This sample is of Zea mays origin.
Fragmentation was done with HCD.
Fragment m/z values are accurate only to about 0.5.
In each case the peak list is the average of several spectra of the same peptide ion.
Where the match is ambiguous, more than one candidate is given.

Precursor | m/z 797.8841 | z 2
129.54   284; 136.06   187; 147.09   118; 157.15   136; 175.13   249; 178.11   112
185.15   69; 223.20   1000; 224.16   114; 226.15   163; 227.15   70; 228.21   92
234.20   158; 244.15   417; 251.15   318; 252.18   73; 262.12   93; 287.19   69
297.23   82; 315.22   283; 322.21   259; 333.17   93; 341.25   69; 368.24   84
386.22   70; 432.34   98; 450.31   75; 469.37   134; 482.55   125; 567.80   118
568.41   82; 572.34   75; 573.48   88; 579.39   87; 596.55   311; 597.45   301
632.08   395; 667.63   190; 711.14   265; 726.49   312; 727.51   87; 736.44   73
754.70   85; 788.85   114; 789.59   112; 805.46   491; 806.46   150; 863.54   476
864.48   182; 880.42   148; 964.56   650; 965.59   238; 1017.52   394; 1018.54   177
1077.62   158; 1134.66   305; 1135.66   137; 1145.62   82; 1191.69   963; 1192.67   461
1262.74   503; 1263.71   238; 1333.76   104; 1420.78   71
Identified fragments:
147.09  a2
157.15  b2-H2O or y1-H2O
175.13  b2 or y1
234.20  a3
244.15  b3-H2O
262.12  b3
315.22  b4-H2O
322.21  y2
333.17  b4
386.22  b5-H2O
469.37  y3
567.80  y9 2+
579.39  y4-H2O
596.55  y10 2+
597.45  y4
632.08  y11 2+
667.63  y12 2+
711.14  y13 2+ or b14 2+
726.49  y5
727.51  y5 iso1
754.70  y14 2+
788.85  parent-H2O 2+
863.54  y6
864.48  y6 iso1
964.56  y7
965.59  y7 iso1
1077.62  y8
1134.66  y9
1135.66  y9 iso1
1191.69  y10
1192.67  y10 iso1
1262.74  y11
1263.71  y11 iso1
1333.76  y12
Best hit: SSSAAGGLTHEQFFR 99%
Modifications: none; Monoisotopic mass: 1593.7536 Da; Matched intensity: 63%; Residues whose order the peaks leave open: F14-R15